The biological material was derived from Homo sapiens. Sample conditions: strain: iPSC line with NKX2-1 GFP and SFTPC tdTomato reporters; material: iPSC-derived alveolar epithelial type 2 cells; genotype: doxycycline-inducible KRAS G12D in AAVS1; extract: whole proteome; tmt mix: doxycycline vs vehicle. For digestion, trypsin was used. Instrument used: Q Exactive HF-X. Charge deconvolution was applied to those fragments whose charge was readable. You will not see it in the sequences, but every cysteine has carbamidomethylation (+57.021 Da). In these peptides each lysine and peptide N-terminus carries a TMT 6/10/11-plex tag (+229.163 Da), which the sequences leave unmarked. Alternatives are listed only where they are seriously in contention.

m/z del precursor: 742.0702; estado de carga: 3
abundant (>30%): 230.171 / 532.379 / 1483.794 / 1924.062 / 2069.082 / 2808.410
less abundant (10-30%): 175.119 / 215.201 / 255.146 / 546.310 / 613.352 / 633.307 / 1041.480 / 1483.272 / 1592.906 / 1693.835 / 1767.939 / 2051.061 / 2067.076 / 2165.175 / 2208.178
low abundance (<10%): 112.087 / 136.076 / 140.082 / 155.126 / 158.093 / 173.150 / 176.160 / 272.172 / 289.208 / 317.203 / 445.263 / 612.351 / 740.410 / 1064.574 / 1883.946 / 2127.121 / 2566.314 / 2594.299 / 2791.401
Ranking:
1) NSSDLGCKEGADKR (possible)
Observed mass: 2223.189 Da
Assignments:
112.087: imm. R-NH3
158.093: y1-NH3
175.119: y1
230.171: cleaved tag
532.379: y2
633.307: b4